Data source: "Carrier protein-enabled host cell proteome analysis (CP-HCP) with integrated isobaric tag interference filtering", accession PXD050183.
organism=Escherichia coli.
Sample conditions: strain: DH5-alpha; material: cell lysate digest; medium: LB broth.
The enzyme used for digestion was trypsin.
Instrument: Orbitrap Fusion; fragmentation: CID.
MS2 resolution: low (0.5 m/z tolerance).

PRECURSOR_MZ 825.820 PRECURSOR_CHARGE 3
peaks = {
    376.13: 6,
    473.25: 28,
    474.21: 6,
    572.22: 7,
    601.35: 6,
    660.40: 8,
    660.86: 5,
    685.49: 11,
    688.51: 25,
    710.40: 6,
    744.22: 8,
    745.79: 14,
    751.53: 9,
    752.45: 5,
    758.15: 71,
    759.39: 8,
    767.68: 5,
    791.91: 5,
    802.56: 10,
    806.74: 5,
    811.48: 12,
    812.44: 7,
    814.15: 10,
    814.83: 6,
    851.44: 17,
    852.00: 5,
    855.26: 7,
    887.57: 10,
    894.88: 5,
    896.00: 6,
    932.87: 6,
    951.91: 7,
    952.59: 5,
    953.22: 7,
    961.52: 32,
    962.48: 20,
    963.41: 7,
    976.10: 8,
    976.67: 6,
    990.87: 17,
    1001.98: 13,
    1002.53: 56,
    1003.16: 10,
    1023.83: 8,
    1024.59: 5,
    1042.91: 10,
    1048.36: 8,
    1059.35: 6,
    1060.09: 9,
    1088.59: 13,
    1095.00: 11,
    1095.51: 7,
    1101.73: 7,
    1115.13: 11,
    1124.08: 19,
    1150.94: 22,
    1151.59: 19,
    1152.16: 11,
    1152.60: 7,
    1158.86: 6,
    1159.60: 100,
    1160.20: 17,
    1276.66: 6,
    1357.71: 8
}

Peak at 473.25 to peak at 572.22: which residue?
The gap amounts to 98.97; the matching residue is valine (V) at residue mass 99.07.

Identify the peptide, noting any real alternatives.
- [TMT6plex]-AGDVITSLNGK[TMT6plex]PISSFAALR (0.99)

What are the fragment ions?
b(11)^2+ at 758.15, y(17)^2+ at 1002.53, y(9) at 961.52, b(3) at 473.25, y(11)^2+ at 688.51, y(9) M+1 at 962.48, b(19)^2+ at 1151.59, y(12)^2+ at 745.79, y(19)^2+ at 1088.59, b(18)^2+ at 1095.00, b(5) at 685.49, y(7) at 751.53, y(18)^2+ at 1060.09, y(10)^2+ at 660.40, b(16)^2+ at 1023.83, b(4) at 572.22, b(3) M+1 at 474.21, b(17)^2+ at 1059.35, y(15)^2+ at 896.00, y(16)^2+ at 952.59, y(7) M+1 at 752.45, b(12)^2+ at 806.74

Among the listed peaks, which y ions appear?
y7, y9, y10, y11, y12, y15, y16, y17, y18 and y19.

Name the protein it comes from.
Periplasmic serine endoprotease DegP (degP, P0C0V1), residues 332 to 351.

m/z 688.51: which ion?
The signal at m/z 688.51 corresponds to y(11)^2+, namely the last 11 residues (GKPISSFAALR), charge 2+.

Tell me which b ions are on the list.
b3, b4, b5, b11, b12, b16, b17, b18 and b19.